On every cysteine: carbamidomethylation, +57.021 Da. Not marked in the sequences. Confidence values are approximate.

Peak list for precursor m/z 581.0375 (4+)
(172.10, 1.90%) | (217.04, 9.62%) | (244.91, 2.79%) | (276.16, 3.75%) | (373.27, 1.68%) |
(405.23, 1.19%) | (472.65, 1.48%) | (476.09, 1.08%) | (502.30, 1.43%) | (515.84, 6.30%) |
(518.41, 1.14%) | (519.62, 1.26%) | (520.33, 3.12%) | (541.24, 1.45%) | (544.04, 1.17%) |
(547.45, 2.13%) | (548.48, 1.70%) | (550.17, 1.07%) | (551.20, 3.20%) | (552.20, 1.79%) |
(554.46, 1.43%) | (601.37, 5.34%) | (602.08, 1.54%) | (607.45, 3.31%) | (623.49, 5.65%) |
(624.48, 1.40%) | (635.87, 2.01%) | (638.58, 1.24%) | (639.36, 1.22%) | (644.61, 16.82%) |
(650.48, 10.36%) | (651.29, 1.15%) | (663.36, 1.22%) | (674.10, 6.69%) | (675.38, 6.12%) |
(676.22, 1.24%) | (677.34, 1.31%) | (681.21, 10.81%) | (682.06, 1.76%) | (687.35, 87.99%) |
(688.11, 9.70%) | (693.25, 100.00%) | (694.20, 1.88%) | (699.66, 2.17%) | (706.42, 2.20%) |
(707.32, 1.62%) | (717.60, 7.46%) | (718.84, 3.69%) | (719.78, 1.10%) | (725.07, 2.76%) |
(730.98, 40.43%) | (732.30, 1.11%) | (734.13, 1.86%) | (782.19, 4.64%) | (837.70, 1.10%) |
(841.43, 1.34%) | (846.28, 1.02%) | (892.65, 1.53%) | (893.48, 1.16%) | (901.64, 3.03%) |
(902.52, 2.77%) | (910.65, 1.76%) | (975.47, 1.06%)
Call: MIQEEKESTELRAEEIETR
Chance of being right: 99%
Theoretical neutral mass: 2320.1217 Da | Matched intensity: 51% | Bonds covered: 9 of 18 | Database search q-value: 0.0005 | Neutral mass: 2320.121 Da
Peak annotations: 276.16 = y(2); 623.49 = y(10)(2+); 674.10 = y(11)(2+); 717.60 = y(12)(2+); 782.19 = y(13)(2+); 607.45 = y(15)(3+); 650.48 = y(16)(3+); 693.25 = y(17)(3+); 730.98 = y(18)(3+); 901.64 = y(15)-H2O(2+); 644.61 = y(16)-H2O(3+); 217.04 = a(2)

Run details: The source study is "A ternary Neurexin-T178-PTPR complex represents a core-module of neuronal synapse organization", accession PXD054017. Species listed for the study: Mus musculus and Rattus norvegicus. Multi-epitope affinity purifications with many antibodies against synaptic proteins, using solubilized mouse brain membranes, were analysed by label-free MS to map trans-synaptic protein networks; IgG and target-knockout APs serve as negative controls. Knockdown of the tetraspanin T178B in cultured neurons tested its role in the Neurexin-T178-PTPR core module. The sample: material: brain membrane fraction; treatment: affinity purification with anti-NRX3; method: Orbitrap Elite, CID top10. Protein digestion was performed with trypsin. Fragments were measured at unit resolution, so match them within 0.5 m/z.